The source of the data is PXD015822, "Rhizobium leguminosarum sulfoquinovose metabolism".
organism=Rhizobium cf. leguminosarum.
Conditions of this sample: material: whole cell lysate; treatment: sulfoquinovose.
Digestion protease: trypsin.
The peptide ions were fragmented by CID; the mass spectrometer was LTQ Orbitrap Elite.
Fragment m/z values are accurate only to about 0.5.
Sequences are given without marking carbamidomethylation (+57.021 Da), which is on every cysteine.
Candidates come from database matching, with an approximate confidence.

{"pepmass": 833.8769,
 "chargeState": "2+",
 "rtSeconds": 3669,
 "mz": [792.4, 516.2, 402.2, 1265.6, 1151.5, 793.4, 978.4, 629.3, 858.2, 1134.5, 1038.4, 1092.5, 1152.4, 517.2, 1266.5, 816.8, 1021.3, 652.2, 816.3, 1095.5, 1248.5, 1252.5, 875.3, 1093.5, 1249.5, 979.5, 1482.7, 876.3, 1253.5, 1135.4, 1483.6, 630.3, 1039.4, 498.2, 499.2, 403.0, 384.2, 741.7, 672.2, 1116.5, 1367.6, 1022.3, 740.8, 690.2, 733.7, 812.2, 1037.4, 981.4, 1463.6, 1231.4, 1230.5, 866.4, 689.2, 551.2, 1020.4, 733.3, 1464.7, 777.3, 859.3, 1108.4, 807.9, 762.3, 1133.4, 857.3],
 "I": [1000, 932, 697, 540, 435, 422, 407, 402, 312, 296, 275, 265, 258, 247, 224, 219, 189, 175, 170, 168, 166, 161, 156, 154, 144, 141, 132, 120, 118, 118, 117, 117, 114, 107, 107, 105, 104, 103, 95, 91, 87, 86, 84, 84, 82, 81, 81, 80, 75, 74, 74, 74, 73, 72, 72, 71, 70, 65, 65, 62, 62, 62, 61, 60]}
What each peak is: {"y4": 402.2, "y5 +N": 516.2, "y6 +I": 629.3, "y7 +Y": 792.4, "y8 +W": 978.4, "y9 +N": 1092.5, "y10 +C": 1252.5, "y11 +D": 1367.6, "y12 +D": 1482.7, "y12 2+": 741.7, "y13 2+ +A": 777.3, "b6": 689.2, "b7 +W": 875.3, "b8 +Y": 1038.4, "b9 +I": 1151.5, "b10 +N": 1265.6, "b12 +PT": 1463.6, "y4-H2O": 384.2, "y5-H2O": 498.2, "b6-NH3": 672.2, "b7-H2O": 857.3, "b8-H2O": 1020.4, "b8-NH3": 1021.3, "b9-H2O": 1133.4, "b9-NH3": 1134.5, "b10-NH3": 1248.5, "y4 isotope": 403.0, "y5 isotope": 517.2, "y6 isotope": 630.3, "y7 isotope": 793.4, "y8 isotope": 979.5, "b8-NH3 isotope": 1022.3, "b8 isotope": 1039.4, "y9 isotope": 1093.5, "b9-NH3 isotope": 1135.4, "b9 isotope": 1152.4, "b10-NH3 isotope": 1249.5, "y10 isotope": 1253.5, "b10 isotope": 1266.5, "b12 isotope": 1464.7, "y12 isotope": 1483.6}
Ranking:
  IADDCNWYINPTGK, probability 99%
PTMs: only the fixed ones
Chemical formula: C73H107N19O24S
Monoisotopic mass: 1665.7457 Da
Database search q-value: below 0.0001
Protein match: Methionine adenosyltransferase (HLI17_08580, A0A7Y2W4M1)
Position in protein: 241-254
Observed mass: 1665.739 Da
Stretches of unproven order: P11-T12, G13-K14